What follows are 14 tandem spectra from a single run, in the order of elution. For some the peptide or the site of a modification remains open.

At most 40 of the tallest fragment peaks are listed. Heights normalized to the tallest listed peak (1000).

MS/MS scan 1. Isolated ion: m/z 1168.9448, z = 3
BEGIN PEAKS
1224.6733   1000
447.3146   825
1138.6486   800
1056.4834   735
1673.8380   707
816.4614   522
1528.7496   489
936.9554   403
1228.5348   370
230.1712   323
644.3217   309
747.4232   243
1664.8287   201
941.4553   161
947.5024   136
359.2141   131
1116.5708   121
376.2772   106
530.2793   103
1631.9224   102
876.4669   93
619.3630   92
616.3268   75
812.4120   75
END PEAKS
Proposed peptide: [TMT6plex]-EGNNPAEN[Deamidated]GDAK[TMT6plex]TDQAQK[TMT6plex]AEGAGDAK[TMT6plex] isolated at M+1 (confidence 0.90)
Matched peaks: cleaved tag = 230.1712 | b1 = 359.2141 | y1 = 376.2772 | y2 = 447.3146 | b3 = 530.2793 | a4 = 616.3268 | y4 = 619.3630 | b4 = 644.3217 | y6 = 747.4232 | b6 = 812.4120 | y12++ = 816.4614 | y7 = 876.4669 | b14++ = 936.9554 | b7 = 941.4553 | y8 = 947.5024 | b8 = 1056.4834 | y16++ = 1138.6486 | y18++ = 1224.6733 | b10 = 1228.5348 | y12 = 1631.9224

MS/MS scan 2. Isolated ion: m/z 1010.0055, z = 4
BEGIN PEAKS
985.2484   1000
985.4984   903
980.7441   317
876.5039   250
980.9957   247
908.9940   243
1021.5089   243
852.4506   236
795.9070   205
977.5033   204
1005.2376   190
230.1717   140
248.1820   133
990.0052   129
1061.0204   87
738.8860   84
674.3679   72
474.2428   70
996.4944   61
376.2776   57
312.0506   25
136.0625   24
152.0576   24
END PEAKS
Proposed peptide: [TMT6plex]-EDTQK[TMT6plex]ASEENLLSSSSVPSADRDSS[Phospho]PTTNSK[TMT6plex] isolated at M+2 (confidence 0.35); [TMT6plex]-EDTQK[TMT6plex]ASEENLLSSSSVPSADRDS[Phospho]SPTTNSK[TMT6plex] isolated at M+2 (confidence 0.10); [TMT6plex]-EDTQK[TMT6plex]ASEENLLSSSS[Phospho]VPSADRDSSPTTNSK[TMT6plex] isolated at M+2 (confidence 0.10); [TMT6plex]-EDTQK[TMT6plex]ASEENLLSSSSVPS[Phospho]ADRDSSPTTNSK[TMT6plex] isolated at M+2 (confidence 0.10)
The fragments leave the site open.
Matched peaks for the first candidate: cleaved tag = 230.1717 | y1 = 376.2776 | b2 = 474.2428 | b8++ = 674.3679 | b9++ = 738.8860 | b10++ = 795.9070 | b11++ = 852.4506 | y6 = 876.5039 | b12++ = 908.9940 | parent-NH3++++ = 1005.2376 | y19-H3PO4++ = 1061.0204

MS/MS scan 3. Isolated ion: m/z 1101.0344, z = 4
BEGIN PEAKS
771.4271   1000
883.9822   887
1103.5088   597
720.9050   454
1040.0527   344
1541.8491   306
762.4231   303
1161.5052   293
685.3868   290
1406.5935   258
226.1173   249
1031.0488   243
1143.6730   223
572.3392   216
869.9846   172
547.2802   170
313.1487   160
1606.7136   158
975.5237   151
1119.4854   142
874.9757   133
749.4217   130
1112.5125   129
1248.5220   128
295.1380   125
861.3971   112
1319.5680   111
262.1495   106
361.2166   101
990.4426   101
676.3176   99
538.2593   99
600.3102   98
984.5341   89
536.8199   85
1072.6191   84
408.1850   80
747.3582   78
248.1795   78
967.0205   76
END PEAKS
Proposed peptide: [TMT6plex]-NK[TMT6plex]IEEAPEATPQPSQPGPSS[Phospho]PISLSAEEENAEGEVSR isolated at M+1 (confidence 0.70); [TMT6plex]-NK[TMT6plex]IEEAPEATPQPSQPGPS[Phospho]SPISLSAEEENAEGEVSR isolated at M+1 (confidence 0.20)
The fragments leave the site open.
Matched peaks for the first candidate: internal-PQ = 226.1173 | y2 = 262.1495 | internal-QPS-H2O = 295.1380 | internal-QPS = 313.1487 | y3 = 361.2166 | b5++ = 536.8199 | internal-PQPSQ = 538.2593 | y5 = 547.2802 | b6++ = 572.3392 | y6 = 676.3176 | b8++ = 685.3868 | b9++ = 720.9050 | y7 = 747.3582 | b10-H2O++ = 762.4231 | b10++ = 771.4271 | y8 = 861.3971 | b12-H2O++ = 874.9757 | b12++ = 883.9822 | b14-H2O++ = 967.0205 | y9 = 990.4426 | b15-H2O++ = 1031.0488 | b15++ = 1040.0527 | y22-H3PO4++ = 1112.5125 | y10 = 1119.4854 | b6 = 1143.6730 | y22++ = 1161.5052 | y11 = 1248.5220 | y12 = 1319.5680 | y13 = 1406.5935 | b10 = 1541.8491 | y15 = 1606.7136

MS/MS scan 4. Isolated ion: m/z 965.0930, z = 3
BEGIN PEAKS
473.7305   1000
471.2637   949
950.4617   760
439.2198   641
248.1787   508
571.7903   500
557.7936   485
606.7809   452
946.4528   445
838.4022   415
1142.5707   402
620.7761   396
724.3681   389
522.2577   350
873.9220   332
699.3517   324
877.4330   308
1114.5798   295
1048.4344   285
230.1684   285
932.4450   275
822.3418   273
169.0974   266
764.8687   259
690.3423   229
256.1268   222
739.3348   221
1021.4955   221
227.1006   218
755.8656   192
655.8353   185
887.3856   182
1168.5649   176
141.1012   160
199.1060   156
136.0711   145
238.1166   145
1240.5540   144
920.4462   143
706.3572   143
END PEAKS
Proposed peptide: [TMT6plex]-SRSAMDS[Phospho]PVPASMFAPEPSS[Phospho]PGAAR isolated at M+1 (confidence 0.80); [TMT6plex]-SRSAMDS[Phospho]PVPASMFAPEPS[Phospho]SPGAAR isolated at M+1 (confidence 0.10)
The fragments leave the site open.
Matched peaks for the first candidate: internal-PA-CO = 141.1012 | internal-PA = 169.0974 | internal-PE-CO = 199.1060 | internal-PE = 227.1006 | cleaved tag = 230.1684 | internal-PAS-H2O = 238.1166 | internal-PAS = 256.1268 | b6++ = 439.2198 | y5 = 471.2637 | b7-H3PO4++ = 473.7305 | b8-H3PO4++ = 522.2577 | b9-H3PO4++ = 571.7903 | b9++ = 620.7761 | b11-H3PO4++ = 655.8353 | b12-H3PO4++ = 699.3517 | y8-H3PO4 = 724.3681 | b12-H2O++ = 739.3348 | b13-H3PO4++ = 764.8687 | y8 = 822.3418 | b14-H3PO4++ = 838.4022 | b15-H3PO4++ = 873.9220 | b6 = 877.4330 | b14++ = 887.3856 | b7-H3PO4 = 946.4528 | y10-H3PO4 = 950.4617 | y11-H3PO4 = 1021.4955 | y10 = 1048.4344 | b9-H3PO4 = 1142.5707 | y12-H3PO4 = 1168.5649 | b9 = 1240.5540

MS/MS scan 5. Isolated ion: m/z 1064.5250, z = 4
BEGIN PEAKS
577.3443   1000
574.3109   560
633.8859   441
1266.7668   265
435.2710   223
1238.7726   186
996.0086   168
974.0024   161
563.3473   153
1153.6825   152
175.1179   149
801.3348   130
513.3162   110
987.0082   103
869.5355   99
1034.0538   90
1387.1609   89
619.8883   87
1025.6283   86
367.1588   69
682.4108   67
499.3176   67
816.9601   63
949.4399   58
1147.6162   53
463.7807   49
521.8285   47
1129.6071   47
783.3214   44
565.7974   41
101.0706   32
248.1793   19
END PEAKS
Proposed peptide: [TMT6plex]-RVVLGDGVQLPPGDYSTT[Phospho]PGGTLFSTT[Phospho]PGGTRIIYDR isolated at M+2 (confidence 0.40); [TMT6plex]-RVVLGDGVQLPPGDYS[Phospho]TTPGGTLFSTT[Phospho]PGGTRIIYDR isolated at M+2 (confidence 0.15); [TMT6plex]-RVVLGDGVQLPPGDYSTT[Phospho]PGGTLFS[Phospho]TTPGGTRIIYDR isolated at M+2 (confidence 0.10)
The fragments leave the site open.
Matched peaks for the first candidate: imm. Q = 101.0706 | y1 = 175.1179 | internal-PPGD = 367.1588 | b6++ = 435.2710 | b7++ = 463.7807 | b8++ = 513.3162 | y10-NH3++ = 565.7974 | y10++ = 574.3109 | b9++ = 577.3443 | b10++ = 633.8859 | b11++ = 682.4108 | b14++ = 816.9601 | b6 = 869.5355 | y19-H3PO4++ = 996.0086 | b8 = 1025.6283 | b18-H3PO4++ = 1034.0538 | y10-H2O = 1129.6071 | y10 = 1147.6162 | b9 = 1153.6825 | a10 = 1238.7726 | b10 = 1266.7668

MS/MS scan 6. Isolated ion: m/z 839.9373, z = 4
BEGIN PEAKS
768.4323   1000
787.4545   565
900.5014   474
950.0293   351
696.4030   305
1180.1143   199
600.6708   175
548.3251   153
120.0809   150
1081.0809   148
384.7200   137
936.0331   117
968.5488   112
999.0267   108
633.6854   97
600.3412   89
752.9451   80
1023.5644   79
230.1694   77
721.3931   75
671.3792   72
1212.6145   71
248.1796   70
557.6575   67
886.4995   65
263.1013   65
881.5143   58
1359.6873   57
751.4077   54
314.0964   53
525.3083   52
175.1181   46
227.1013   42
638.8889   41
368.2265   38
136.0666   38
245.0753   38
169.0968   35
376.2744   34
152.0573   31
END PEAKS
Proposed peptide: [TMT6plex]-K[TMT6plex]RVTFGEDLS[Phospho]PEVFDESLPANTPLR isolated at M+1 (confidence 0.99)
Matched peaks: imm. F = 120.0809 | internal-PA = 169.0968 | y1 = 175.1181 | internal-PE = 227.1013 | cleaved tag = 230.1694 | internal-ED = 245.0753 | internal-FD = 263.1013 | y3-NH3 = 368.2265 | y7++ = 384.7200 | y5 = 600.3412 | b7++ = 638.8889 | y6 = 671.3792 | b8++ = 696.4030 | y7-NH3 = 751.4077 | b9++ = 752.9451 | y7 = 768.4323 | b10-H3PO4++ = 787.4545 | y8 = 881.5143 | b12-H3PO4++ = 900.5014 | b13-H3PO4++ = 950.0293 | y9 = 968.5488 | b13++ = 999.0267 | b14-H3PO4++ = 1023.5644 | b15-H3PO4++ = 1081.0809 | y11 = 1212.6145 | y12 = 1359.6873

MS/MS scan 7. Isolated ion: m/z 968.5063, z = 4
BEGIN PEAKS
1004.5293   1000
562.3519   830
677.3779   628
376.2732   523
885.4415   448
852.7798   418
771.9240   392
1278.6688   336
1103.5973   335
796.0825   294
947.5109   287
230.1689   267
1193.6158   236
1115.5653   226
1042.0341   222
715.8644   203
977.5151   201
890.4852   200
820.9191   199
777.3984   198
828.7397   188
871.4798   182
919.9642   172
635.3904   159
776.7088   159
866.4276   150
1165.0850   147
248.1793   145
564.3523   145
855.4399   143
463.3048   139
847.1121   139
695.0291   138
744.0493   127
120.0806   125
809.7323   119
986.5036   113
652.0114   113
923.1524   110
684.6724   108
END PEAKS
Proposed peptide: [TMT6plex]-GREGS[Phospho]LTGTK[TMT6plex]DQAPDEFVGLGLVGGNVDWK[TMT6plex] isolated at M+1 (confidence 0.55); [TMT6plex]-GREGSLT[Phospho]GTK[TMT6plex]DQAPDEFVGLGLVGGNVDWK[TMT6plex] isolated at M+1 (confidence 0.25); [TMT6plex]-GREGSLTGT[Phospho]K[TMT6plex]DQAPDEFVGLGLVGGNVDWK[TMT6plex] isolated at M+1 (confidence 0.20)
The fragments leave the site open.
Matched peaks for the first candidate: imm. F = 120.0806 | cleaved tag = 230.1689 | y1 = 376.2732 | y2 = 562.3519 | y3 = 677.3779 | b15+++ = 684.6724 | b11-H3PO4++ = 771.9240 | b17+++ = 776.7088 | b18+++ = 809.7323 | b11++ = 820.9191 | b19+++ = 828.7397 | b20+++ = 866.4276 | b13-H3PO4++ = 871.4798 | b21+++ = 885.4415 | y5 = 890.4852 | y6 = 947.5109 | b15-H3PO4++ = 977.5151 | y7 = 1004.5293 | b16-H3PO4++ = 1042.0341 | y8 = 1103.5973 | b17-H3PO4++ = 1115.5653 | b19-H3PO4++ = 1193.6158 | b21-H3PO4++ = 1278.6688

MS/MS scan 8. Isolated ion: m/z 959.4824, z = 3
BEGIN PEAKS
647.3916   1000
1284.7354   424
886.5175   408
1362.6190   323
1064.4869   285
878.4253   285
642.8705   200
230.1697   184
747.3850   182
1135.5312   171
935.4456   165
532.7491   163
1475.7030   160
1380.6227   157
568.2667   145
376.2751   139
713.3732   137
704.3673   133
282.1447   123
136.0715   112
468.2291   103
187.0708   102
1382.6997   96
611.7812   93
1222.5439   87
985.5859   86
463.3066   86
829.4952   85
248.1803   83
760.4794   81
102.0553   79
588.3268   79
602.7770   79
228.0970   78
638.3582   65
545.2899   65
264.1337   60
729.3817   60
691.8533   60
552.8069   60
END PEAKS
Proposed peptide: [TMT6plex]-WETTMGEASASIPTTVGS[Phospho]LPSSK[TMT6plex] isolated at M+1 (confidence 0.99)
Matched peaks: imm. E = 102.0553 | internal-GE = 187.0708 | cleaved tag = 230.1697 | y1 = 376.2751 | y2 = 463.3066 | b2 = 545.2899 | y11-H3PO4++ = 642.8705 | y4 = 647.3916 | y11++ = 691.8533 | b4-H2O = 729.3817 | b4 = 747.3850 | y5 = 760.4794 | y6-H3PO4 = 829.4952 | b5 = 878.4253 | y7-H3PO4 = 886.5175 | b6 = 935.4456 | y8-H3PO4 = 985.5859 | b7 = 1064.4869 | b8 = 1135.5312 | b9 = 1222.5439 | y11-H3PO4 = 1284.7354 | b11-H2O = 1362.6190 | b11 = 1380.6227 | y11 = 1382.6997 | b12-H2O = 1475.7030

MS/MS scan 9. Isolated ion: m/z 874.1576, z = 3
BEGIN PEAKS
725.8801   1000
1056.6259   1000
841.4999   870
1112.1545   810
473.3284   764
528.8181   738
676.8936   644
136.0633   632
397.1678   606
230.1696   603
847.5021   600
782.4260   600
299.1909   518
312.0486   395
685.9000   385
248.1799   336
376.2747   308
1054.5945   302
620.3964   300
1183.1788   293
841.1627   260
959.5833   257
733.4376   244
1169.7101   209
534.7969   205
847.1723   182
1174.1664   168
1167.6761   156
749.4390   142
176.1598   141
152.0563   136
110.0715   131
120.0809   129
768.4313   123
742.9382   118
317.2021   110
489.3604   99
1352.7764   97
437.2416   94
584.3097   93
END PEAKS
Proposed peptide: [TMT6plex]-S[Phospho]PILEEK[TMT6plex]DIPPLEFPK[TMT6plex] isolated at M+1 (confidence 0.99)
Matched peaks: imm. F = 120.0809 | cleaved tag = 230.1696 | y1 = 376.2747 | b1 = 397.1678 | internal-PPLE = 437.2416 | y2 = 473.3284 | y7++ = 528.8181 | internal-PPLEF = 584.3097 | y3 = 620.3964 | b8-H3PO4++ = 676.8936 | b8++ = 725.8801 | b9-H3PO4++ = 733.4376 | y4 = 749.4390 | b9++ = 782.4260 | parent-H3PO4+++ = 841.1627 | parent-H3PO4+++ iso1 = 841.4999 | y6 = 959.5833 | y7 = 1056.6259 | y15++ = 1112.1545 | y8 = 1169.7101 | b8-H3PO4 = 1352.7764

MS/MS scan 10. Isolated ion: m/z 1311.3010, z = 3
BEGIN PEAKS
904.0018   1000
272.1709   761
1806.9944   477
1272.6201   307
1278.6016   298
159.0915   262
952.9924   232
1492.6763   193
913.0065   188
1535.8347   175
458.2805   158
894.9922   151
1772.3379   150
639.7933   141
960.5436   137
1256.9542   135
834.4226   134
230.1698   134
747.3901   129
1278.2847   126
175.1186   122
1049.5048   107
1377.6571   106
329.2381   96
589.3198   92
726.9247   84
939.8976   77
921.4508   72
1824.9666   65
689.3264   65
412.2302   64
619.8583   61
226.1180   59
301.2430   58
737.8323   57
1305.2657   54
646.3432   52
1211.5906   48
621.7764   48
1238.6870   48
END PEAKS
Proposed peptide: [TMT6plex]-VEMGTSSQNDVDM[Oxidation]SWIPQETLNQINK[TMT6plex]AS[Phospho]PR isolated at M+2 (confidence 0.98)
Matched peaks: imm. W = 159.0915 | y1 = 175.1186 | internal-PQ = 226.1180 | cleaved tag = 230.1698 | y2 = 272.1709 | a1 = 301.2430 | b1 = 329.2381 | y4-H3PO4 = 412.2302 | b2 = 458.2805 | b3 = 589.3198 | y9-H3PO4++ = 619.8583 | b4 = 646.3432 | y11-H3PO4++ = 726.9247 | b5 = 747.3901 | b6 = 834.4226 | y14-H3PO4++ = 904.0018 | b7 = 921.4508 | y14++ = 952.9924 | y15-H3PO4++ = 960.5436 | b8 = 1049.5048 | b11 = 1377.6571 | b12 = 1492.6763 | y14-H3PO4 = 1806.9944

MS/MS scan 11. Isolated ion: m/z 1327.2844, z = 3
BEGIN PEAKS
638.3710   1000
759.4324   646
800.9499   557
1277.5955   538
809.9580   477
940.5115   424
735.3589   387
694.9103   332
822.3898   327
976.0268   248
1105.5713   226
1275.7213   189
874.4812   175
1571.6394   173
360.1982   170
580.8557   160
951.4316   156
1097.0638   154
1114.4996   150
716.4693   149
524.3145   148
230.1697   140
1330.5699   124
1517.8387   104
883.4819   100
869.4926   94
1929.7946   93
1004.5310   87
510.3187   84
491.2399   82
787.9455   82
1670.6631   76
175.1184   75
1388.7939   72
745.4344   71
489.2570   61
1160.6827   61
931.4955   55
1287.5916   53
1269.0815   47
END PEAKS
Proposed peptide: [TMT6plex]-EK[TMT6plex]PSFIDLETFNAGSDVGS[Phospho]DSEYESPFMGGAR isolated at M+2 (confidence 0.95)
Matched peaks: y1 = 175.1184 | cleaved tag = 230.1697 | y4 = 360.1982 | y5 = 491.2399 | b5++ = 524.3145 | b6++ = 580.8557 | b7++ = 638.3710 | b8++ = 694.9103 | b2 = 716.4693 | y7 = 735.3589 | b9++ = 759.4324 | b10-H2O++ = 800.9499 | b10++ = 809.9580 | y8 = 822.3898 | b11-H2O++ = 874.4812 | b11++ = 883.4819 | b12++ = 940.5115 | y9 = 951.4316 | b13++ = 976.0268 | b16-NH3++ = 1097.0638 | b16++ = 1105.5713 | y10 = 1114.4996 | b7 = 1275.7213 | y12 = 1330.5699 | y15-H3PO4 = 1571.6394 | y19-H3PO4 = 1929.7946

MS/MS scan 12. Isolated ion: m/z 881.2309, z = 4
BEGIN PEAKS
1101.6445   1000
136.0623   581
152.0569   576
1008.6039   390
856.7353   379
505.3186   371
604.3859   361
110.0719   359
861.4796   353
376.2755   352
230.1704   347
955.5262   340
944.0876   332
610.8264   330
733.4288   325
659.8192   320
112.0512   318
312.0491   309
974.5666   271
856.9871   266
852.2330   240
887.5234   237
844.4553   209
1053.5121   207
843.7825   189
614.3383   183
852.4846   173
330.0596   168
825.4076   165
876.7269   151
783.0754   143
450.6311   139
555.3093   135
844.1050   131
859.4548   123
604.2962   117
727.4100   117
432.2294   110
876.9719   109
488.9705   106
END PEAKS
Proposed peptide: [TMT6plex]-SDS[Phospho]LILDHQWELEK[TMT6plex]LSLLQEVEK[TMT6plex] isolated at M+2 (confidence 0.98)
Matched peaks: imm. H = 110.0719 | cleaved tag = 230.1704 | y1 = 376.2755 | b2 = 432.2294 | y2 = 505.3186 | y3 = 604.3859 | b9-H3PO4++ = 610.8264 | b4-H3PO4 = 614.3383 | b9++ = 659.8192 | b5-H3PO4 = 727.4100 | y4 = 733.4288 | b5 = 825.4076 | y5-NH3 = 844.4553 | y5 = 861.4796 | y11++ = 887.5234 | y12++ = 944.0876 | b7-H3PO4 = 955.5262 | y6 = 974.5666 | y13++ = 1008.6039 | b7 = 1053.5121 | y14++ = 1101.6445

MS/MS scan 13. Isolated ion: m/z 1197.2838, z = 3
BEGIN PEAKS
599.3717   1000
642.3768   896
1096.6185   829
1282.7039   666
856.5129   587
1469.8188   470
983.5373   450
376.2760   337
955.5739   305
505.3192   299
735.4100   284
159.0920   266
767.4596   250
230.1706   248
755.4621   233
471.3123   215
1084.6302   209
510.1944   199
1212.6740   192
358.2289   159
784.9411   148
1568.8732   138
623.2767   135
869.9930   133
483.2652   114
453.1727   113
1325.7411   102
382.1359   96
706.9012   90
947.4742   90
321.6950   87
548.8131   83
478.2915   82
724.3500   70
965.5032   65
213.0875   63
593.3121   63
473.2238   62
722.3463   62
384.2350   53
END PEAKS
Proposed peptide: [TMT6plex]-QLQPASELWSS[Phospho]DGAAGLVGSLQEVTIHEK[TMT6plex] isolated at M+1 (confidence 0.65); [TMT6plex]-QLQPASELWS[Phospho]SDGAAGLVGSLQEVTIHEK[TMT6plex] isolated at M+1 (confidence 0.30)
The fragments leave the site open.
Matched peaks for the first candidate: imm. W = 159.0920 | cleaved tag = 230.1706 | y3++ = 321.6950 | b1 = 358.2289 | y1 = 376.2760 | b2 = 471.3123 | y6++ = 478.2915 | y2 = 505.3192 | b3 = 599.3717 | y3 = 642.3768 | y10++ = 706.9012 | y11++ = 735.4100 | y4 = 755.4621 | b5 = 767.4596 | y12++ = 784.9411 | y5 = 856.5129 | y14++ = 869.9930 | y6 = 955.5739 | b7 = 983.5373 | y7 = 1084.6302 | b8 = 1096.6185 | y8 = 1212.6740 | b9 = 1282.7039 | y11 = 1469.8188 | y12 = 1568.8732

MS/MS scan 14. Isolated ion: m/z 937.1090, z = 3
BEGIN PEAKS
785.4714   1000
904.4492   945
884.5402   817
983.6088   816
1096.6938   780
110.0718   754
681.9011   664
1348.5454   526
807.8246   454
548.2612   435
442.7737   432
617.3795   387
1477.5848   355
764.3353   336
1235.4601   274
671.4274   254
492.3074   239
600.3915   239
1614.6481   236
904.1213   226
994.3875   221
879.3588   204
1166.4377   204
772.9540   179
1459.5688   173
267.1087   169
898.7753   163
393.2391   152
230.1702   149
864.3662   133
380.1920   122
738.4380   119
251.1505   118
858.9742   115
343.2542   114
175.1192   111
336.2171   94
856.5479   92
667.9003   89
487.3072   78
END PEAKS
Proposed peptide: [TMT6plex]-LSGLANVVLHELS[Phospho]GDDDTDQNMR isolated at M+1 (confidence 0.99)
Matched peaks: imm. H = 110.0718 | y1 = 175.1192 | cleaved tag = 230.1702 | internal-LH = 251.1505 | internal-HE = 267.1087 | b1 = 343.2542 | internal-LHE = 380.1920 | b3 = 487.3072 | y4 = 548.2612 | b4 = 600.3915 | b10++ = 617.3795 | b5 = 671.4274 | b11++ = 681.9011 | b12++ = 738.4380 | y6 = 764.3353 | b13-H3PO4++ = 772.9540 | b6 = 785.4714 | y14-H3PO4++ = 807.8246 | a7 = 856.5479 | b15-H3PO4++ = 858.9742 | y15-H3PO4++ = 864.3662 | y7 = 879.3588 | b7 = 884.5402 | parent-H3PO4+++ = 904.1213 | parent-H3PO4+++ iso1 = 904.4492 | b8 = 983.6088 | y8 = 994.3875 | b9 = 1096.6938 | y10 = 1166.4377 | y11-H3PO4 = 1235.4601 | y12-H3PO4 = 1348.5454 | y13-H3PO4 = 1477.5848 | y14-H3PO4 = 1614.6481

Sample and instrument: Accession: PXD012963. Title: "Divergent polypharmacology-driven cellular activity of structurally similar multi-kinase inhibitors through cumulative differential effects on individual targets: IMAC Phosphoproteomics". Sample origin: Homo sapiens. Recorded for this sample: strain: NCI-H1155; material: cells; health: lung cancer cell line; dose: 1 µM; time: 3 h; extract: IMAC phosphopeptide enrichment; tmt channels: DMSO vehicle, foretinib, cabozantinib (duplicates each). Cleavage enzyme: trypsin. Run on Q Exactive.